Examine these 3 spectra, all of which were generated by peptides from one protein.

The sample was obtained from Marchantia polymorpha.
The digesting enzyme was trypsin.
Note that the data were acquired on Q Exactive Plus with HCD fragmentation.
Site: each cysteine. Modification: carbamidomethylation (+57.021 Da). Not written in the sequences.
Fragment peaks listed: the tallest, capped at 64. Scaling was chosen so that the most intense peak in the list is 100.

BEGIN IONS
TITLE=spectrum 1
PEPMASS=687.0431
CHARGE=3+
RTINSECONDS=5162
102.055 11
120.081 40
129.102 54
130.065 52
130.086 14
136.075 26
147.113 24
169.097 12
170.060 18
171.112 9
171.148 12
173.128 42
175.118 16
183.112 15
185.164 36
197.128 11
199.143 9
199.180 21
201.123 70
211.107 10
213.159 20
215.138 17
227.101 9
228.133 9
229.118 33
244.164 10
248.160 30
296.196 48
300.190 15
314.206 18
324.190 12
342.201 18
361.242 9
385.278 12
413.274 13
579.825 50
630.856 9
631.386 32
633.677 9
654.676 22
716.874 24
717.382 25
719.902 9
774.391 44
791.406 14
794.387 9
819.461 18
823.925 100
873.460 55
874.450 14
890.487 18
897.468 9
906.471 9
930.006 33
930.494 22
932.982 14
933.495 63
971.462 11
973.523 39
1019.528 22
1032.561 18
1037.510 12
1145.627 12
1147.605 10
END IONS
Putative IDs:
1. LSLVVDGDLKEVEEATLTK, 0.99
Peak labels: 823.93 y15^2+, 201.12 b2, 873.46 y16^2+, 129.10 y1-18, 296.20 b3-18, 774.39 y14^2+, 173.13 a2, 973.52 y18^2+, 185.16 internal-LV-28, 930.01 y17^2+, 229.12 internal-DL, 248.16 y2, 717.38 y13^2+ iso1, 147.11 y1, 716.87 y13^2+, 1019.53 y9, 213.16 internal-LV, 314.21 b3, 890.49 y8, 215.14 internal-TL, 300.19 internal-SLV, 183.11 b2-18, 791.41 y7, 130.09 y1-17, 413.27 b4, 171.15 internal-VV-28, 385.28 a4, 197.13 internal-TL-18, 102.06 immonium E, 1147.61 y10, 630.86 y11^2+, 361.24 y3, 199.14 internal-VV, 897.47 b17-18^2+, 906.47 b17^2+

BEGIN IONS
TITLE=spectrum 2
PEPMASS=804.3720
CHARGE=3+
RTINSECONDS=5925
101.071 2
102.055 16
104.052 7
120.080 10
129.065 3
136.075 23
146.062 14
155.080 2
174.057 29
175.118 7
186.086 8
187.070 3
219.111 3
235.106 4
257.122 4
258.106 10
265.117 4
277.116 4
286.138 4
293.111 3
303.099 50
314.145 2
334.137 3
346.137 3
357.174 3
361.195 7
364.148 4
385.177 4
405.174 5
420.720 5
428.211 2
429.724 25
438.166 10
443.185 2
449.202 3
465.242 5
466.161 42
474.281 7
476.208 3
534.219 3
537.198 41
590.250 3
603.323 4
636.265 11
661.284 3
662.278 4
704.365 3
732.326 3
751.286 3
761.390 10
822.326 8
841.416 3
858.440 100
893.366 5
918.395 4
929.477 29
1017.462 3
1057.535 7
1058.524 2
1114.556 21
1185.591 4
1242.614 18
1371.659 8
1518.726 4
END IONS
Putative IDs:
1. [Acetyl]-MEYAVDAAFEGAGQAPGTEIWR, 0.99
Peak labels: 858.44 y7, 303.10 b2, 466.16 b3, 537.20 b4, 174.06 b1, 929.48 y8, 429.72 y7^2+, 136.08 immonium Y, 1114.56 y10, 1242.61 y12, 102.06 immonium E, 146.06 a1, 636.27 b5, 438.17 a3, 120.08 immonium F, 761.39 y6, 258.11 internal-DAA, 186.09 internal-GQ, 1371.66 y13, 822.33 b7, 361.20 y2, 104.05 immonium M, 474.28 y3, 1057.54 y9, 175.12 y1, 893.37 b8, 420.72 y7-18^2+, 465.24 y8^2+, 405.17 internal-DAAF, 277.12 internal-FE, 257.12 internal-AGQ, 286.14 internal-AVD, 1518.73 y14, 235.11 internal-YA, 265.12 internal-EY-28, 364.15 internal-EYA, 1185.59 y11, 603.32 y4, 357.17 internal-AVDA, 704.37 y5, 751.29 b6, 334.14 internal-FEG, 187.07 internal-DA, 293.11 internal-EY, 449.20 internal-YAVD, 841.42 y7-17, 129.07 internal-GA, 219.11 internal-AF, 346.14 internal-EYA-18, 314.15 internal-GAGQ, 155.08 internal-PG, 101.07 immonium Q

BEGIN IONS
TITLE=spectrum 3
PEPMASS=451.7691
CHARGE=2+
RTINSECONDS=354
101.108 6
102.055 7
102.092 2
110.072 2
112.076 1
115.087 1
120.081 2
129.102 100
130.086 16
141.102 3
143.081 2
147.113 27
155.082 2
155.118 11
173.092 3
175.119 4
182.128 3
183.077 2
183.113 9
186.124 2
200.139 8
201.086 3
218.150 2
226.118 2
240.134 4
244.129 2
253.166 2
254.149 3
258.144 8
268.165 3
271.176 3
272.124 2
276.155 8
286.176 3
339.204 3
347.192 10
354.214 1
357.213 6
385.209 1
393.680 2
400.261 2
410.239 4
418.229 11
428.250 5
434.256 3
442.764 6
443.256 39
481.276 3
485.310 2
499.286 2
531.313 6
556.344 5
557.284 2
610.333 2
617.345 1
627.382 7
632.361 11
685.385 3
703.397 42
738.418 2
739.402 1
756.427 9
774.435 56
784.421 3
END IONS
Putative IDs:
1. KAATLAAEK, 0.99
Peak labels: 129.10 y1-18, 774.44 y8, 703.40 y7, 443.26 precursor-17^2+, 147.11 y1, 130.09 y1-17, 632.36 y6, 418.23 y4, 347.19 y3, 183.11 b2-17, 756.43 b8, 258.14 y2-18, 200.14 b2, 276.16 y2, 102.06 immonium E, 627.38 b7, 357.21 internal-AATL, 101.11 a1, 531.31 y5, 442.76 precursor-18^2+, 556.34 b6, 182.13 b2-18, 271.18 b3, 201.09 internal-AE, 173.09 internal-AT, 685.39 y7-18, 254.15 b3-17, 286.18 internal-ATL, 268.17 internal-ATL-18, 143.08 internal-AA, 485.31 b5, 226.12 internal-AAT-18, 253.17 b3-18, 244.13 internal-AAT, 272.12 internal-AAE, 155.08 internal-AT-18, 183.08 internal-AE-18, 738.42 b8-18, 115.09 internal-AA-28, 354.21 b4-18, 739.40 b8-17, 385.21 internal-LAAE

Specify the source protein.
Gelsolin-like domain-containing protein (Mp_7g09750, A0AAF6BXV9).

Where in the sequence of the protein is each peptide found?
MEYAVDAAFEGAGQAPGTEIWR (1-22), LSLVVDGDLKEVEEATLTK (247-265), KAATLAAEK (296-304).

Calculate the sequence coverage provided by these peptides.
They account for 50 of the protein's 343 residues (15%).